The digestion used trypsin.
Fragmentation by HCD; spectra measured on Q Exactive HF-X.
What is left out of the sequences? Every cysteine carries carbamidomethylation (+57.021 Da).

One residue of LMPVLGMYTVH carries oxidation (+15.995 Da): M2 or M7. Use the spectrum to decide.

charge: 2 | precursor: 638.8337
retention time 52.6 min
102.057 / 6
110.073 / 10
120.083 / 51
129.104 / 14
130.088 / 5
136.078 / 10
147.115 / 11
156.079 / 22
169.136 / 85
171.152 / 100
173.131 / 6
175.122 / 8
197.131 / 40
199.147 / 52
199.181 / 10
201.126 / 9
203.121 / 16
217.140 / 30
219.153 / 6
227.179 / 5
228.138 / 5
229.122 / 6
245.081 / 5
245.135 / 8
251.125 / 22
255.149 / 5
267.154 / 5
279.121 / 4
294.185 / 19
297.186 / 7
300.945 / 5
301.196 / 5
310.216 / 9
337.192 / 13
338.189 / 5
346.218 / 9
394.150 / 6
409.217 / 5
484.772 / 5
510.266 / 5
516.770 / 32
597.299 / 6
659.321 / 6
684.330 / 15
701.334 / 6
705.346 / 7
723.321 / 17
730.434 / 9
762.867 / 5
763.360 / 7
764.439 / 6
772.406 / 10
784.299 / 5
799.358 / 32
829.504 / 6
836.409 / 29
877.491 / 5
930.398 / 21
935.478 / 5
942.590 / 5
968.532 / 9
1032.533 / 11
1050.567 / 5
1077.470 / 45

The residue carrying it is M7: LMPVLGM[Oxidation]YTVH. The ions y9^2+ at 516.770, y6 at 723.321 and y7 at 836.409 fit M7 and not M2.

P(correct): 0.99
Peak identities: 516.770 (y9^2+) | 217.140 (a2) | 836.409 (y7) | 156.079 (y1) | 723.321 (y6) | 1032.533 (y9) | 110.073 (Imm-H) | 772.406 (y7-CH4SO) | 136.078 (Imm-Y) | 968.532 (y9-CH4SO) | 245.135 (b2) | 659.321 (y6-CH4SO) | 935.478 (y8) | 255.149 (y2) | 338.189 (y3-H2O) | 484.772 (y9-CH4SO^2+)